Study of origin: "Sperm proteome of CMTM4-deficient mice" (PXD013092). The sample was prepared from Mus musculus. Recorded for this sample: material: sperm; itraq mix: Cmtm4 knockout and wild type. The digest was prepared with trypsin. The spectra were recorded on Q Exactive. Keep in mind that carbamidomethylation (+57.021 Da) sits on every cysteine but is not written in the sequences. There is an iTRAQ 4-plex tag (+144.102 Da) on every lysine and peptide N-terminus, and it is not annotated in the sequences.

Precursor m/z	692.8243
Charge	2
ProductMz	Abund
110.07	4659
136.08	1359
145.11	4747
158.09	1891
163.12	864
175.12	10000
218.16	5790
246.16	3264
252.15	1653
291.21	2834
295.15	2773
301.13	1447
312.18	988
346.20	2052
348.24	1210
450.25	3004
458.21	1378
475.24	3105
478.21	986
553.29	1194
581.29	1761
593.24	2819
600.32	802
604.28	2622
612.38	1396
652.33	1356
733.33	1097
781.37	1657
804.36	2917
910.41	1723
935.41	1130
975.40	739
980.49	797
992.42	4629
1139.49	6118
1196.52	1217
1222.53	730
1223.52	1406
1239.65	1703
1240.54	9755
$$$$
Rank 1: TFGMAEEYHR
Probability: 99%
Competing matches: none found
Mods: only the fixed ones; Molecular formula: C58[13C]3H89N16[15N]O18S; Share of listed intensity explained: 70%; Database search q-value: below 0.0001; Neutral mass: 1383.634 Da; Order taken from the database: none
Assigned peaks: 110.07 is immonium H | 136.08 is immonium Y | 145.11 is whole tag | 158.09 is y1-NH3 | 175.12 is y1 | 218.16 is a1 | 246.16 is b1 | 295.15 is y2-NH3 | 301.13 is internal YH | 312.18 is y2 | 450.25 is b3 | 458.21 is y3-NH3 | 475.24 is y3 | 553.29 is a4 | 581.29 is b4 | 604.28 is y4 | 652.33 is b5 | 733.33 is y5 | 781.37 is b6 | 804.36 is y6 | 910.41 is b7 | 935.41 is y7 | 975.40 is y8-NH3 | 992.42 is y8 | 1139.49 is y9